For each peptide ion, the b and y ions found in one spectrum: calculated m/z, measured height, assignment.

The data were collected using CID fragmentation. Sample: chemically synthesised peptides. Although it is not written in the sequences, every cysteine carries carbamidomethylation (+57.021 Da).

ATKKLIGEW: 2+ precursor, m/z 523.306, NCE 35
173.092=6% [b2]
205.097=85% [y1]
301.187=6% [b3]
328.229=3% [b6^2]
334.140=5% [y2]
356.739=1% [b7^2]
373.216=9% [y6^2]
391.161=19% [y3]
421.261=53% [b8^2]
429.282=14% [b4]
437.263=80% [y7^2]
487.787=52% [y8^2]
504.245=24% [y4]
542.366=27% [b5]
617.329=11% [y5]
655.450=98% [b6]
712.472=16% [b7]
745.424=53% [y6]
841.514=100% [b8]
873.519=39% [y7]
974.567=1% [y8]

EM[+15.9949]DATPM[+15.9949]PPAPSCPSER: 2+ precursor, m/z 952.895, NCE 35
277.085=1% [b2]
304.162=1% [y2]
391.194=1% [y3]
392.112=2% [b3]
452.203=1% [y8^2]
463.149=1% [b4]
488.246=15% [y4]
549.256=9% [y10^2]
564.197=8% [b5]
648.277=7% [y5]
671.300=34% [y12^2]
721.824=8% [y13^2]
735.309=2% [y6]
757.342=3% [y14^2]
808.285=22% [b7]
814.856=5% [y15^2]
832.362=73% [y7]
888.373=16% [y16^2]
905.338=2% [b8]
1000.452=4% [y9]
1073.428=20% [b10]
1097.504=100% [y10]
1170.481=1% [b11]
1244.540=2% [y11]
1257.513=3% [b12]
1341.593=66% [y12]
1417.543=6% [b13]
1442.640=7% [y13]
1513.677=1% [y14]
1514.596=1% [b14]
1601.628=1% [b15]
1628.704=1% [y15]
1730.671=2% [b16]

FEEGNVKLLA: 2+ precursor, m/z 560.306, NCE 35
203.139=8% [y2]
272.197=1% [y5^2]
277.118=41% [b2]
316.223=4% [y3]
329.218=1% [y6^2]
406.161=11% [b3]
422.250=2% [y8^2]
444.318=30% [y4]
459.240=10% [b8^2]
463.182=3% [b4]
486.772=4% [y9^2]
515.782=100% [b9^2]
543.386=18% [y5]
577.225=5% [b5]
657.429=7% [y6]
676.294=27% [b6]
714.451=24% [y7]
804.389=12% [b7]
843.493=69% [y8]
917.473=44% [b8]
972.536=3% [y9]
1030.557=8% [b9]

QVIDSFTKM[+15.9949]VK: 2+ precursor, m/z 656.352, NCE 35
228.134=16% [b2]
246.181=7% [y2]
311.683=1% [y5^2]
341.218=16% [b3]
393.217=34% [y3]
428.733=62% [y7^2]
456.245=38% [b4]
460.248=17% [b8^2]
486.247=28% [y8^2]
521.312=20% [y4]
542.789=46% [y9^2]
543.277=54% [b5]
583.300=33% [b10^2]
592.323=77% [y10^2]
622.359=39% [y5]
690.346=12% [b6]
769.428=42% [y6]
791.393=6% [b7]
856.460=68% [y7]
919.488=15% [b8]
971.487=72% [y8]
1066.524=14% [b9]
1084.571=100% [y9]
1165.592=37% [b10]
1183.639=20% [y10]

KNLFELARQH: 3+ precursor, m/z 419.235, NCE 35
156.077=9% [y1]
243.145=1% [b2]
256.140=3% [y4^2]
284.135=1% [y2]
312.682=19% [y5^2]
316.674=1% [b5^2]
356.229=2% [b3]
373.216=1% [b6^2]
377.204=2% [y6^2]
440.236=7% [y3]
450.738=14% [y7^2]
486.785=4% [b8^2]
503.298=3% [b4]
507.280=27% [y8^2]
511.274=15% [y4]
550.814=21% [b9^2]
564.301=100% [y9^2]
624.358=6% [y5]
632.340=9% [b5]
745.424=2% [b6]
753.400=4% [y6]
816.461=1% [b7]
900.469=4% [y7]
972.562=4% [b8]

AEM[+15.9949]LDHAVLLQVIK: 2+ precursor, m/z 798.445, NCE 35
260.197=10% [y2]
348.122=9% [b3]
359.265=13% [y3]
392.668=1% [b7^2]
442.203=1% [b8^2]
442.302=1% [y8^2]
461.206=3% [b4]
487.324=24% [y4]
498.745=8% [b9^2]
510.832=12% [y9^2]
555.287=19% [b10^2]
568.345=6% [y10^2]
576.233=14% [b5]
600.408=26% [y5]
619.316=34% [b11^2]
624.887=6% [y11^2]
668.850=33% [b12^2]
698.405=85% [y12^2]
713.292=77% [b6]
713.492=77% [y6]
725.392=2% [b13^2]
762.926=7% [y13^2]
784.329=26% [b7]
812.560=41% [y7]
883.398=100% [b8]
883.598=100% [y8]
996.482=50% [b9]
1020.656=65% [y9]
1109.566=42% [b10]
1135.683=38% [y10]
1237.625=33% [b11]
1248.767=16% [y11]
1336.693=42% [b12]
1395.803=2% [y12]
1449.777=20% [b13]
1524.845=1% [y13]